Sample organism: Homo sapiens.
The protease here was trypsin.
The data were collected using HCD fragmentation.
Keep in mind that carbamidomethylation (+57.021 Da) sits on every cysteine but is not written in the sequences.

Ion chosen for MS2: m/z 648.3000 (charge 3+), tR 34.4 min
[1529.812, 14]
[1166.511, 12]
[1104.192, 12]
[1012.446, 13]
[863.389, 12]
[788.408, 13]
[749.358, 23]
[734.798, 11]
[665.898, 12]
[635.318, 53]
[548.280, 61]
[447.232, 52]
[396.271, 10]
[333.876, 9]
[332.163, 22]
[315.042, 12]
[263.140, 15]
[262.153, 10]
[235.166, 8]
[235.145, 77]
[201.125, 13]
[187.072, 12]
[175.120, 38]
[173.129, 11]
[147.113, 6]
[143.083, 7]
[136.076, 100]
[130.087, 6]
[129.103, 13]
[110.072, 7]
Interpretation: VYSLGEENSTNNSTGQSR
Estimated confidence: 90%
Modified residues: none; Formula: C77H123N25O34; Calculated monoisotopic mass: 1941.8664 Da; Precursor error: +6.0 ppm; Bond coverage: 8 of 17; Organism: Homo sapiens; Residues whose order the peaks leave open: V1-Y2, S3-T10, G15-Q16
Peak annotations: 136.08 = immonium Y | 173.13 = SL-CO internal | 175.12 = y1 | 187.07 = GE internal | 201.13 = SL internal | 235.15 = a2 | 262.15 = y2 | 263.14 = b2 | 332.16 = b3-H2O | 447.23 = y4 | 548.28 = y5 | 635.32 = y6 | 749.36 = y7 | 863.39 = y8